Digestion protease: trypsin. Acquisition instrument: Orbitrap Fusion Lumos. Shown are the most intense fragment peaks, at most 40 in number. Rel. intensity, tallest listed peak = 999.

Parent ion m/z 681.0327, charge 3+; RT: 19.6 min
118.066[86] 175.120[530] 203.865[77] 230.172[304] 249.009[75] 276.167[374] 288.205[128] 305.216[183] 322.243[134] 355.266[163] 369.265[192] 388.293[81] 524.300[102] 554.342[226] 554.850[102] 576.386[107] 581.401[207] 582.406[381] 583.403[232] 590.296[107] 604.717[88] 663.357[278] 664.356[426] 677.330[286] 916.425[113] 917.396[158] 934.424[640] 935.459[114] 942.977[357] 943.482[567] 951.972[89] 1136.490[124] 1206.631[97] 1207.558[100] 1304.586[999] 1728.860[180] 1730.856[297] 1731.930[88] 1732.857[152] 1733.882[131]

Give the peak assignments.
mz,ion
175.120,y1
276.167,y2
305.216,intact tag
369.265,b1^2+
554.342,b5^2+
590.296,y5
677.330,y6
916.425,y8-18
917.396,y8-17
934.424,y8
1136.490,y10
1304.586,y12

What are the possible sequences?
[TMTpro]-K[TMTpro]PASDQESGQETR
Chance of being right: 99%

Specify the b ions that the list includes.
b1 and b5.

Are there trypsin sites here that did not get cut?
Missed cleavages: none.

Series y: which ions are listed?
y1, y2, y5, y6, y8, y10 and y12.